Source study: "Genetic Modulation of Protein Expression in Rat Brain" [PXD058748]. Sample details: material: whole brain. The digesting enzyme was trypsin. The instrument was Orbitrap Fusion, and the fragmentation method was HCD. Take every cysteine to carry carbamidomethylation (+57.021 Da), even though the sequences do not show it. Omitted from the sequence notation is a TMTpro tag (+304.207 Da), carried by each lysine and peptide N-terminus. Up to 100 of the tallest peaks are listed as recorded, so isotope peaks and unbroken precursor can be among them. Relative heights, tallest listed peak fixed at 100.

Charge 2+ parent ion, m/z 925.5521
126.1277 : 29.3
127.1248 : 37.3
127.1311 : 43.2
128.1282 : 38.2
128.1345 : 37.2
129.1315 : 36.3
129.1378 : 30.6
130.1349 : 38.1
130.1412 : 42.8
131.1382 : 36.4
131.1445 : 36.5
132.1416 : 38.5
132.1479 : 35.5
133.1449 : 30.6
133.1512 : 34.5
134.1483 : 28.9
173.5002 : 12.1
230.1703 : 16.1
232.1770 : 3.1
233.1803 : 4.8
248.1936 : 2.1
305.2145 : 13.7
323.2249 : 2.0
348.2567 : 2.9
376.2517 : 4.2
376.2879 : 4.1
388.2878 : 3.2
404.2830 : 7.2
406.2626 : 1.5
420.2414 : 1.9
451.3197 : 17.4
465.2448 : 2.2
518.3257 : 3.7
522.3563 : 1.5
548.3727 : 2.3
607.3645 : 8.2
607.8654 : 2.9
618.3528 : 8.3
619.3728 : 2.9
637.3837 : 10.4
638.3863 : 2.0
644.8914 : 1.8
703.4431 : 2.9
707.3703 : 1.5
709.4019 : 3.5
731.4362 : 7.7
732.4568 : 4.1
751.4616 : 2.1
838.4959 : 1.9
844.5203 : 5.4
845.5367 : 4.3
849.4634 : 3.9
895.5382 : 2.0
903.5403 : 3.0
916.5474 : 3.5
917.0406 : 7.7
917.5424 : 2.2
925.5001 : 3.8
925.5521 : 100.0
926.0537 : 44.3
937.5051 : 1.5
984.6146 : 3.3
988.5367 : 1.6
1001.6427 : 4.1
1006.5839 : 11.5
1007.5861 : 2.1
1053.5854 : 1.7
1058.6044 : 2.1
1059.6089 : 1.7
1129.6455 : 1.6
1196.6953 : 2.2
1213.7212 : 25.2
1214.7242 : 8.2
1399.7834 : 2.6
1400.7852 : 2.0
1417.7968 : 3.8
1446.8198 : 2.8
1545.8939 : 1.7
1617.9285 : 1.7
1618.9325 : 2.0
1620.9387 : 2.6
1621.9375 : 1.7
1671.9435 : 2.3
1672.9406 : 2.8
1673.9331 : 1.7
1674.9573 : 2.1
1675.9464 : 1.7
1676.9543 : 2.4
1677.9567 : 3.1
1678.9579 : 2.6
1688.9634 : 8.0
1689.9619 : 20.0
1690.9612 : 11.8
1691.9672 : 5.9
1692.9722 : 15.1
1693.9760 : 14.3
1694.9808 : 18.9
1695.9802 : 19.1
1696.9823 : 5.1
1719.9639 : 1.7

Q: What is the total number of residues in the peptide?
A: The peptide is 11 residues long.

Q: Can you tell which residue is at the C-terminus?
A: K (lysine).

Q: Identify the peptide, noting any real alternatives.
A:
- VNTLIRPDGEK	very strong

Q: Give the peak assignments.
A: 126.13 tag reporter, 127.12 tag reporter, 127.13 tag reporter, 128.13 tag reporter, 128.13 tag reporter, 129.13 tag reporter, 129.14 tag reporter, 130.13 tag reporter, 130.14 tag reporter, 131.14 tag reporter, 131.14 tag reporter, 132.14 tag reporter, 132.15 tag reporter, 133.14 tag reporter, 133.15 tag reporter, 134.15 tag reporter, 305.21 tag ion, 376.29 a1, 404.28 b1, 451.32 y1, 518.33 b2, 607.36 b8^2, 607.87 b8^2 M+1, 619.37 b3, 637.38 y3, 638.39 y3 M+1, 732.46 b4, 845.54 b5, 849.46 y5, 916.55 p-H2O^2, 917.04 p-NH3^2, 917.54 p-NH3^2 M+1, 925.55 p^2, 926.05 p^2 M+1, 984.61 b6-NH3, 988.54 y6-NH3, 1001.64 b6, 1196.70 b8-NH3, 1213.72 b8, 1214.72 b8 M+1, 1399.78 b10, 1400.79 b10 M+1, 1446.82 y10

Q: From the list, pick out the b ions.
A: b1, b2, b3, b4, b5, b6, b8 and b10.